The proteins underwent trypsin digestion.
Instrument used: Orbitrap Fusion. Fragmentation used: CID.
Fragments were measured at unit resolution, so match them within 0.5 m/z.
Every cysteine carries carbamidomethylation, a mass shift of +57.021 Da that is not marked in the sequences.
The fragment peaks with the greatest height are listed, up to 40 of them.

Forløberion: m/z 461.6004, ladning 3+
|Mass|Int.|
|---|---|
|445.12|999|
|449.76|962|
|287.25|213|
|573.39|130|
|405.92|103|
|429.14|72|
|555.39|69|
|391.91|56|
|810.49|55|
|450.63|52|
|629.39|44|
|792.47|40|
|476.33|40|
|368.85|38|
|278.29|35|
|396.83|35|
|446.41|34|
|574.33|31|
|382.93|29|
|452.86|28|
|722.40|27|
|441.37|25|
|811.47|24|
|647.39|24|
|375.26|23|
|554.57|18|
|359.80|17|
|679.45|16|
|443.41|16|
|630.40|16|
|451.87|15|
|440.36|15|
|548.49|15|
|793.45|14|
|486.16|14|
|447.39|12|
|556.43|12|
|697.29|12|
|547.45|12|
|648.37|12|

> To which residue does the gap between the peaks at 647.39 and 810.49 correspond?
Gap 163.10: tyrosine (Y), residue mass 163.06.

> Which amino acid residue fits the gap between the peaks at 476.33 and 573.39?
Taking the difference yields 97.06, in agreement with proline (P), residue mass 97.05.

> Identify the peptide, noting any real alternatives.
#1 EKLIYYPTVTR - very strong

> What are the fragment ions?
287.25 -> y5^2+; 368.85 -> y6^2+; 375.26 -> y3; 396.83 -> b6-H2O^2+; 405.92 -> b6^2+; 445.12 -> b7-H2O^2+; 449.76 -> y7^2+; 476.33 -> y4; 573.39 -> y5; 574.33 -> y5 isotope; 629.39 -> b5-H2O; 647.39 -> b5; 648.37 -> b5 isotope; 792.47 -> b6-H2O; 810.49 -> b6; 811.47 -> b6 isotope